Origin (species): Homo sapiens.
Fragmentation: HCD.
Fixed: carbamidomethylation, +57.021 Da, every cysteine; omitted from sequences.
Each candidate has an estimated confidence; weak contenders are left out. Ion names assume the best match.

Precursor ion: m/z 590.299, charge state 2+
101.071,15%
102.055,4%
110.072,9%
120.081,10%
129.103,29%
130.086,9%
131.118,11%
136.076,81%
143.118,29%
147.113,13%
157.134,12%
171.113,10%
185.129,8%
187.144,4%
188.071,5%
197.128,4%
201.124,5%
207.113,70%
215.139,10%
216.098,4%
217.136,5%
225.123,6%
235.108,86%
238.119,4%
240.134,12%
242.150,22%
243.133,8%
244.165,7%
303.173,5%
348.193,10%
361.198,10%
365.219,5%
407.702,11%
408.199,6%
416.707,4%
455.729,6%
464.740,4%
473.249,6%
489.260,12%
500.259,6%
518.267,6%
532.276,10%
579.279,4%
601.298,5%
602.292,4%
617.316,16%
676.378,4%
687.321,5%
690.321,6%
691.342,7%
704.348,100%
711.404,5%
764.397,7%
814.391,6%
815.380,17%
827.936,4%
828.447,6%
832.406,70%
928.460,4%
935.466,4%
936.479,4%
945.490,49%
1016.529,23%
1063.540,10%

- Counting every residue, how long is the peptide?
  Residue count: 9.

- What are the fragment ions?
  y5: 704.348
b2: 235.108
imm Y: 136.076
y6: 832.406
a2: 207.113
y7: 945.490
y8: 1016.529
int. LQ: 242.150
y6-NH3: 815.380
y4: 617.316
imm Q: 101.071
int. AL-CO: 157.134
y3: 489.260
y6-H2O 2+: 407.702
b3: 348.193
y2: 361.198
int. AL: 185.129
b6: 691.342
y6-H2O: 814.391
y7 2+: 473.249
y8-NH3 2+: 500.259
y5-NH3: 687.321
y6 2+: 416.707
y7-NH3 2+: 464.740
int. QS: 216.098
y7-NH3: 928.460

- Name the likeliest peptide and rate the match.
  YALQSQQRW - 99%

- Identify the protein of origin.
  3-ketoacyl-CoA thiolase, mitochondrial (ACAA2, P42765), residues 182 to 190.

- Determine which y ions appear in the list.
  y2, y3, y4, y5, y6, y7 and y8.